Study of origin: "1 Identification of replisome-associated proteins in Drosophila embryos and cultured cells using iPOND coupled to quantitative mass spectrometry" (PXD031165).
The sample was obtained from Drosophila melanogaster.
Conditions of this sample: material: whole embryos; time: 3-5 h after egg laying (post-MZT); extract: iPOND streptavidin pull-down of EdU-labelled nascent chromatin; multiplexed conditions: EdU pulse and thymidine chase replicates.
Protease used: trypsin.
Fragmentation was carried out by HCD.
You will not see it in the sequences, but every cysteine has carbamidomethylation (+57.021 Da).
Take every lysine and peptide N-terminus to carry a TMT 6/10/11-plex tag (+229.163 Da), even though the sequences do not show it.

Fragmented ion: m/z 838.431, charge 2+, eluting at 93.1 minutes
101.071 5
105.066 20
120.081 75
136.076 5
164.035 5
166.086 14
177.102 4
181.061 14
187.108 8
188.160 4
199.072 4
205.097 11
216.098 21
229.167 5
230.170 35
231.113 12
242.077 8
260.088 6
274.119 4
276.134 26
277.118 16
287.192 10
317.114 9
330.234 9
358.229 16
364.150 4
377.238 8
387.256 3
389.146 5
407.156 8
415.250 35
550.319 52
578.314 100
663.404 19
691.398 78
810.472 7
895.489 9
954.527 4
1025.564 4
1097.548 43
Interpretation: GAGYLFGSDVVSQF
Posterior probability: 0.99
Mods: only the fixed ones
Monoisotopic mass: 1674.8456 Da
Bonds covered: 8 of 13
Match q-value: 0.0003
Protein match: Serine/threonine-protein phosphatase 4 catalytic subunit (Pp4-19C, O76932)
Residues: 212-225
Explained peaks: {"b4": 578.314, "b5": 691.398, "immonium F": 120.081, "a4": 550.319, "b9": 1097.548, "cleaved tag": 230.170, "b3": 415.250, "y2-18": 276.134, "int. SQ": 216.098, "a5": 663.404, "y2-17": 277.118, "b2": 358.229, "y1": 166.086, "int. FG": 205.097, "b1": 287.192, "a2": 330.234, "b7": 895.489, "int. GSD-18": 242.077, "int. FGSD": 407.156, "int. VS": 187.108, "int. GSD": 260.088, "immonium Y": 136.076, "immonium Q": 101.071, "y3-17": 364.150, "int. FG-28": 177.102, "a3": 387.256}